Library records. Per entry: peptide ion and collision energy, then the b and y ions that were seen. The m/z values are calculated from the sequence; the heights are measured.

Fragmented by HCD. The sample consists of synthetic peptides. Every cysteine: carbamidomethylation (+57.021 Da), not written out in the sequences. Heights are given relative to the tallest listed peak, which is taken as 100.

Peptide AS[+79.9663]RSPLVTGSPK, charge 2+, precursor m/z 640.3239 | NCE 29
147.113 9 y1
244.166 100 y2
331.198 10 y3
388.219 7 y4
399.740 3 y8 2+
489.267 22 y5
521.306 9 y10 2+
588.335 6 y6
798.472 8 y8
885.504 16 y9

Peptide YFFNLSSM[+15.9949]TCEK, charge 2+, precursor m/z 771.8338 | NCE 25
147.113 4 y1
276.155 3 y2
311.139 62 b2
436.186 6 y3
458.207 12 b3
486.212 2 y8 2+
537.234 10 y4
543.234 2 y9 2+
572.250 13 b4
616.768 21 y10 2+
684.269 7 y5
685.334 16 b5
690.302 5 y11 2+
771.301 29 y6
858.333 100 y7
971.417 31 y8
1085.460 40 y9
1232.529 46 y10
1379.597 3 y11

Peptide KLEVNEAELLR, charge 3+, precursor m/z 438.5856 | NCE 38
175.119 66 y1
242.186 9 b2
288.203 36 y2
371.229 24 b3
401.287 68 y3
470.297 19 b4
530.330 100 y4
584.340 14 b5
601.367 38 y5
713.383 17 b6
730.409 7 y6
784.420 2 b7

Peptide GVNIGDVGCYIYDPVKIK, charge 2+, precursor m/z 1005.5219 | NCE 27
157.097 10 b2
260.197 10 y2
271.140 80 b3
384.224 20 b4
388.292 15 y3
441.246 5 b5
556.273 15 b6
584.413 100 y5
655.341 25 b7
699.440 20 y6
813.913 20 y14 2+
862.503 20 y7
870.455 25 y15 2+
927.477 35 y16 2+
975.587 15 y8
1035.456 5 b10
1138.651 15 y9
1148.541 5 b11
1298.681 15 y10
1355.703 70 y11
1426.631 15 b13
1454.771 25 y12
1569.798 15 y13
1626.820 55 y14

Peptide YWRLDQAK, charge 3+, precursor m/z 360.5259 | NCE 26
147.113 11 y1
218.150 5 y2
346.208 4 y3
365.714 24 y6 2+
458.754 100 y7 2+
461.235 3 y4
574.320 3 y5
734.362 1 b5

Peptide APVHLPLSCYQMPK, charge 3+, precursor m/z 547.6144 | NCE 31
147.113 13 y1
169.097 6 b2
244.166 79 y2
259.658 3 b5 2+
268.166 2 b3
308.184 41 b6 2+
333.668 6 y5 2+
364.726 10 b7 2+
375.206 37 y3
405.224 17 b4
408.242 10 b8 2+
413.683 18 y6 2+
457.199 8 y7 2+
488.258 3 b9 2+
503.265 28 y4
518.309 84 b5
562.267 15 y9 2+
615.361 19 b6
633.819 3 b11 2+
666.328 76 y5
687.339 3 y11 2+
728.445 26 b7
736.873 3 y12 2+
785.399 9 y13 2+
815.477 13 b8
826.359 64 y6
913.391 100 y7
975.508 10 b9
1026.475 10 y8
1123.527 21 y9
1236.612 2 y10
1266.630 2 b11

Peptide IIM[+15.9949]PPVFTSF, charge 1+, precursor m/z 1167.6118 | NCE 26
374.211 6 b3
667.385 9 b6
697.356 2 y6
794.408 100 y7
814.453 10 b7
915.501 6 b8
941.444 10 y8
1002.533 2 b9

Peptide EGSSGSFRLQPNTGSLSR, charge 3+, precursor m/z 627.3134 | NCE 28
175.119 3 y1
187.071 8 b2
274.103 5 b3
310.672 2 y6 2+
375.235 3 y3
416.220 61 y8 2+
462.267 6 y4
519.289 29 y5
525.254 3 b10 2+
614.841 10 y11 2+
620.336 26 y6
688.376 26 y12 2+
731.892 31 y13 2+
734.379 16 y7
760.402 68 y14 2+
803.918 55 y15 2+
831.432 100 y8
847.434 36 y16 2+
875.945 16 y17 2+
921.442 3 b9
959.490 3 y9
1049.501 10 b10

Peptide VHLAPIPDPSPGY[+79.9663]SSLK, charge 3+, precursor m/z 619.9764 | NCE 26
147.113 4 y1
237.135 14 b2
259.658 2 b5 2+
350.219 19 b3
364.726 2 b7 2+
416.186 100 y7 2+
421.256 39 b4
434.261 1 y4
459.702 3 y8 2+
470.766 10 b9 2+
508.228 79 y9 2+
514.282 4 b10 2+
518.309 10 b5
565.742 2 y10 2+
614.268 49 y11 2+
631.393 85 b6
677.291 2 y5
728.445 1 b7
734.312 9 y6
831.365 88 y7
843.472 49 b8
918.397 12 y8
1015.450 23 y9
1027.557 15 b10
1130.477 4 y10
1227.529 3 y11